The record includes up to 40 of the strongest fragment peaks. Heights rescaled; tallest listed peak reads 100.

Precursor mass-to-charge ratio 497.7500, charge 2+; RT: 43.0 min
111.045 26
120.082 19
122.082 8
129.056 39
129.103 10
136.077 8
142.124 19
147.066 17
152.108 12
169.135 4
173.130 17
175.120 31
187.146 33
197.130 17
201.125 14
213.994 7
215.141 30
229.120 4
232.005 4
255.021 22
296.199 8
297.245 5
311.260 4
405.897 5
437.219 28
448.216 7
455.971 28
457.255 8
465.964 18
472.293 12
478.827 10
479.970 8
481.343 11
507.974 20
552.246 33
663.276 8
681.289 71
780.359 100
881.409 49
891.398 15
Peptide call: LTVEDFN(deam)R
Match confidence: 99%
Formula: C43H67N11O16
Calculated monoisotopic mass: 993.4767 Da
Precursor error: +8.8 ppm
Bond coverage: 6 of 7
Protein match: TAF6-like RNA polymerase II p300/CBP-associated factor-associated factor 65 kDa subunit 6L (TAF6L, Q9Y6J9)
Residues: 63-70
Protein's organism: Homo sapiens
Precursor neutral mass: 993.485 Da
Residues whose order the peaks leave open: F6-N7
Marked peaks:
y(1)+: 175.120
y(3)+: 437.219
y(4)+: 552.246
y(5)+: 681.289
y(6)+: 780.359
y(7)+: 881.409
b(2)+: 215.141
y(5)-H2O+: 663.276
b(2)-H2O+: 197.130
b(3)-H2O+: 296.199
a(2)+: 187.146
internal TV-CO: 173.130
internal TV: 201.125
internal VE: 229.120
imm(F): 120.082

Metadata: The biological source of the sample is Homo sapiens. Proteins were subjected to digestion with trypsin. Peptides were fragmented with HCD.